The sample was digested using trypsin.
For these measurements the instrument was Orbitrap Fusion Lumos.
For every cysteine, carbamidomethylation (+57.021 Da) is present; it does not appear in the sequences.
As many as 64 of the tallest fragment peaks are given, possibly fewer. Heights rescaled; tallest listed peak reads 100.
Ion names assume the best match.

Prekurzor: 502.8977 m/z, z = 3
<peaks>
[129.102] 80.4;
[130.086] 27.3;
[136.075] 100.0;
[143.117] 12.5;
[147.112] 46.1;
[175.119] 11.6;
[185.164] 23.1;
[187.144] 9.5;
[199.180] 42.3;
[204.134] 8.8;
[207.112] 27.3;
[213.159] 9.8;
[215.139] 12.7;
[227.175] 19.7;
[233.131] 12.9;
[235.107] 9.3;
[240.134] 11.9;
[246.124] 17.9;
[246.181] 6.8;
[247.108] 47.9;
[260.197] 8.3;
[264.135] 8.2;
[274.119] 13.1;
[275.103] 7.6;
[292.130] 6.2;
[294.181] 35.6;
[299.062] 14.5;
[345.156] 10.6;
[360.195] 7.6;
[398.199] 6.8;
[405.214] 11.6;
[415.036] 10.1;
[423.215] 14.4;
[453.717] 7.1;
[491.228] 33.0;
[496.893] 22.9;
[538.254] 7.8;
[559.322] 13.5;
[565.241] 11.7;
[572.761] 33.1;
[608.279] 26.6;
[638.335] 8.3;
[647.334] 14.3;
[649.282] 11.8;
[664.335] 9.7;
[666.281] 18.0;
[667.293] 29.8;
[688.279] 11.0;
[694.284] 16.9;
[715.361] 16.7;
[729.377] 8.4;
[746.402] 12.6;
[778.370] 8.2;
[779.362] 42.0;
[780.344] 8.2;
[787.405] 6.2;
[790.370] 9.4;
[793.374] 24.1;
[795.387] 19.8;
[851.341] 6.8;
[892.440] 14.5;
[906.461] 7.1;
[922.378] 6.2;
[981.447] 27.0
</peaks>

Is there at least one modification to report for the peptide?
No modification to report.

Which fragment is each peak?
{"y1-H2O": 129.10, "y1-NH3": 130.09, "immonium Y": 136.08, "y1": 147.11, "int. YA-CO": 207.11, "int. YA": 235.11, "a2": 264.14, "b2-H2O": 274.12, "b2-NH3": 275.10, "b2": 292.13, "y2": 294.18, "b3-H2O": 345.16, "y6(2+)": 398.20, "y3-H2O": 405.21, "y7-H2O(2+)": 453.72, "y8(2+)": 491.23, "parent-H2O(3+)": 496.89, "y4": 538.25, "b5-H2O": 565.24, "y9(2+)": 572.76, "y10(2+)": 608.28, "y5-H2O": 649.28, "y5": 667.29, "b6-H2O": 694.28, "y6-NH3": 778.37, "y6": 795.39, "y8": 981.45}

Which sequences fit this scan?
QYAYGEKEDEFK
ID confidence: firm

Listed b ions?
b2.

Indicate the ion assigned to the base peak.
The ion at m/z 136.075 is immonium Y, corresponding to the immonium ion of tyrosine.

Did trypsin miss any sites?
The chain stayed uncut after K7, which makes 1.

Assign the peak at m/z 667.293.
The identity of the m/z 667.293 peak is y5: the last 5 residues (EDEFK), charge 1+.